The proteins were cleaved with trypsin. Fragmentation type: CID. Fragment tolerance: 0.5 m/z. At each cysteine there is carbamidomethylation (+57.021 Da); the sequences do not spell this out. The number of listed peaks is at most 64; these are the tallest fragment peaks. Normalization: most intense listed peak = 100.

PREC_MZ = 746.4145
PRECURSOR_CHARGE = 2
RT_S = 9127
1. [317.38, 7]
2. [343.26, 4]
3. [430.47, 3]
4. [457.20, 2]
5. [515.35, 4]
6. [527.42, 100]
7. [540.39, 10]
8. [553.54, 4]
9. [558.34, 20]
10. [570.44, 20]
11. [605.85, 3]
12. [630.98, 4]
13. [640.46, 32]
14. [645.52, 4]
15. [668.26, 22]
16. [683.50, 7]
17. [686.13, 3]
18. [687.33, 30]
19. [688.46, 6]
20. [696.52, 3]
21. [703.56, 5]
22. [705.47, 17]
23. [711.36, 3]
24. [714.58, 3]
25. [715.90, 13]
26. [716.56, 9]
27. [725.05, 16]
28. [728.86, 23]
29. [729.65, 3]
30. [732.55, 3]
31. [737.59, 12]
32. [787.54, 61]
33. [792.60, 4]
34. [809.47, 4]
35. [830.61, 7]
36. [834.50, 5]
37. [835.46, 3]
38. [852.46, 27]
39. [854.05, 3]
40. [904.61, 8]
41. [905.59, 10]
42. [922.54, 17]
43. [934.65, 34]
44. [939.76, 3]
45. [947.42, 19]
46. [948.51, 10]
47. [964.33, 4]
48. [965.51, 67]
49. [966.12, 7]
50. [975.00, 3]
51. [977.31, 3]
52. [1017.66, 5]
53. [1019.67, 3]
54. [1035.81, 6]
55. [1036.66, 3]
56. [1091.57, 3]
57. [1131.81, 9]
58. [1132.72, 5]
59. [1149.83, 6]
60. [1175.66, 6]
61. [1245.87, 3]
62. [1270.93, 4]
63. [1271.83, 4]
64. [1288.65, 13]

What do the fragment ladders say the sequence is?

Neutral precursor mass: 1490.814 Da, from m/z 746.4145 at charge 2+.

The y-ion series, read from the C-terminus, with a start of 19.018 (water plus a proton):
y(n) 317.38: +298.36 = unidentified residues
y(n) 430.47: +113.09 = L/I
y(n) 527.42: +96.95 = P
y(n) 640.46: +113.04 = L/I
y(n) 787.54: +147.08 = F
y(n) 934.65: +147.11 = F
y(n) 1035.81: +101.16 = T
y(n) 1149.83: +114.02 = N
Interval from the last y ion to the full peptide (MH+): 341.99 = a mass that would fit R + W

b ladder from the N-terminus, baseline proton = 1.007:
b(n) 343.26: +342.25 = a mass that would fit R + W
b(n) 457.20: +113.94 = N
b(n) 558.34: +101.14 = T
b(n) 705.47: +147.13 = F
b(n) 852.46: +146.99 = F
b(n) 965.51: +113.05 = L/I
b(n) 1175.66: +210.15 = a mass that would fit L/I + P
b(n) 1288.65: +112.99 = L/I
Last b ion to whole peptide (MH+, less water): 185.16 = a mass that would fit A + N, or G + K/Q

From these steps alone: {342.25}NTFFLPLL{185.16}. Read L as L or I.

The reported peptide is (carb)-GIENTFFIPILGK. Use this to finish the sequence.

Gap 342.25 -> (carb)-GIE (342.154)
Gap 185.16 -> GK (185.116)
Whole peptide: calculated 1490.813 Da, measured 1490.814.

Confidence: highly likely
Fragment ions:
* 527.42 = y5
* 965.51 = b8
* 787.54 = y7
* 934.65 = y8
* 640.46 = y6
* 687.33 = b6-18
* 852.46 = b7
* 558.34 = b5
* 947.42 = b8-18
* 705.47 = b6
* 1288.65 = b11
* 737.59 = prec-18^2
* 540.39 = b5-18
* 1131.81 = y10-18
* 317.38 = y3
* 1175.66 = b10
* 1035.81 = y9
* 1149.83 = y10
* 1017.66 = y9-18
* 834.50 = b7-18
* 343.26 = b3
* 696.52 = y12^2
* 430.47 = y4
* 1036.66 = y9 isotope
* 457.20 = b4